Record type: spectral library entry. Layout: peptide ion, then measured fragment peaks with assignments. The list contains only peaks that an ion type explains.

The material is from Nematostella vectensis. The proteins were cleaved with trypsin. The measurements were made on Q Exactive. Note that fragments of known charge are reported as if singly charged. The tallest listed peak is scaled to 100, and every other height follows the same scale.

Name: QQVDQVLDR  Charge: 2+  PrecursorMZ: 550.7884
84.0448,34 [immonium Q-NH3];86.0970,24 [immonium L/I];
101.0713,27 [a1];158.0924,3 [y1-NH3];
175.1190,82 [y1];215.1026,4 [internal-VD];
239.1137,43 [b2-H2O];240.0979,99 [b2-NH3];
244.0926,12 [internal-DQ];257.1247,17 [b2];
273.1171,4 [y2-NH3];290.1464,24 [y2];
338.1824,10 [b3-H2O];339.1653,20 [b3-NH3];
343.1608,12 [internal-QVD];403.2296,70 [y3];
453.2091,16 [b4-H2O];454.1937,12 [b4-NH3];
502.2987,38 [y4];613.3345,17 [y5-NH3];
630.3566,59 [y5];745.3813,100 [y6];
844.4515,79 [y7];908.4438,15 [b8-H2O]
Confidence in the match: high, 99%

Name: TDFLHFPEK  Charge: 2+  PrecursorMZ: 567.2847
84.0450,8 [immonium E-H2O];84.0813,24 [immonium K-NH3];
86.0970,100 [immonium L/I];110.0716,22 [immonium H];
120.0810,40 [immonium F];129.1023,32 [y1-H2O];
130.0862,16 [y1-NH3];147.1127,31 [y1];
189.0872,7 [a2];217.0820,14 [b2];
258.1448,5 [y2-H2O];364.1491,10 [b3];
373.2080,18 [y3];398.2186,6 [internal-FLH];
520.2768,11 [y4];657.3297,9 [y5];
761.3602,6 [b6];917.4829,15 [y7];
1133.5626,17 [prec]
Confidence in the match: high, 99%

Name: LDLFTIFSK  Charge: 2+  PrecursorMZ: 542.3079
84.0814,13 [immonium K-NH3];86.0970,100 [immonium L/I];
120.0808,18 [immonium F];129.1023,20 [y1-H2O];
130.0864,2 [y1-NH3];147.1131,9 [y1];
201.1232,20 [a2];215.1384,2 [internal-TI];
221.1286,7 [internal-FT-CO];229.1179,17 [b2];
233.1642,5 [internal-LF-CO];234.1442,6 [y2];
249.1230,9 [internal-FT];261.1619,2 [internal-LF];
342.2041,1 [b3];362.2071,3 [internal-LFT];
381.2133,12 [y3];494.3025,2 [y4];
595.3454,13 [y5];742.4122,14 [y6];
855.4902,10 [y7];970.5214,7 [y8]
Confidence in the match: high, 99%

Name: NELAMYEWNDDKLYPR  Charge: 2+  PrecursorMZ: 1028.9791
159.0918,9 [immonium W];175.1189,9 [y1];
216.0979,15 [a2];226.0819,8 [b2-H2O];
243.1328,7 [internal-EL];244.0927,68 [b2];
244.1300,20 [internal-DK];272.1721,35 [y2];
339.1664,7 [b3-H2O];357.1772,64 [b3];
400.2209,9 [a4];428.2133,51 [b4];
435.2340,19 [y3];548.3178,7 [y4];
559.2518,7 [b5];676.4135,31 [y5];
749.8512,6 [y11++];791.4326,16 [y6];
906.4678,6 [y7];1020.5042,32 [y8];
1206.5880,62 [y9];1335.6328,55 [y10];
1481.6836,6 [y11-NH3];1498.6986,100 [y11];
1629.7396,54 [y12];1700.7679,52 [y13];
1813.8698,13 [y14]
Confidence in the match: high, 99%